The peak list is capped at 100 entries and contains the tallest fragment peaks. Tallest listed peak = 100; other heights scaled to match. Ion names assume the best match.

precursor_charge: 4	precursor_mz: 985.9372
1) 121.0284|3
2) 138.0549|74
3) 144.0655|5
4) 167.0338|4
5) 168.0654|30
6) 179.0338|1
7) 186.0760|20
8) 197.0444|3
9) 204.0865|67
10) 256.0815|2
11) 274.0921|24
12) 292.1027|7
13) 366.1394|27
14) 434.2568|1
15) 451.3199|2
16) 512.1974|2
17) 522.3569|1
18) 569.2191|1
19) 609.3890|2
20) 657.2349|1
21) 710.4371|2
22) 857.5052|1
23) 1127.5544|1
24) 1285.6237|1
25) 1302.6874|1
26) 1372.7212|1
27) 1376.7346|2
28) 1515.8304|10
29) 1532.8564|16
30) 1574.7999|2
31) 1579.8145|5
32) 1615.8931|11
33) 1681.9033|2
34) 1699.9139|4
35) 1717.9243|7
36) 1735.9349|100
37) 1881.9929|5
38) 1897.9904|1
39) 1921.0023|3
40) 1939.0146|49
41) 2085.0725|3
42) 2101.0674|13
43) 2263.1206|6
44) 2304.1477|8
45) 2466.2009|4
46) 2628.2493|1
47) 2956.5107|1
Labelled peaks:
451.3199  y1
522.3569  y2
609.3890  y3
710.4371  y4
857.5052  y5
434.2568  b1
138.0549  oxonium HexNAc fragment
144.0655  oxonium HexNAc fragment
168.0654  oxonium HexNAc-2H2O
186.0760  oxonium HexNAc-H2O
204.0865  oxonium HexNAc
274.0921  oxonium NeuAc-H2O
292.1027  oxonium NeuAc
366.1394  oxonium HexHexNAc
657.2349  oxonium HexHexNAcNeuAc
1532.8564  Y0
1735.9349  Y1
1939.0146  Y2
2101.0674  Y3
2263.1206  Y4
Top hit: (+304.21)-EQNFTSAK(+304.21) carrying about 2408 Da of N-glycan of unsettled composition, probability 0.90

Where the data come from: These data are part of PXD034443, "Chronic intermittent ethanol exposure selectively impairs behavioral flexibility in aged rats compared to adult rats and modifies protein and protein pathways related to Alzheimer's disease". Organism(s): Rattus norvegicus. Enzyme used for proteolysis: trypsin. The experiment used Q Exactive HF as its mass spectrometer.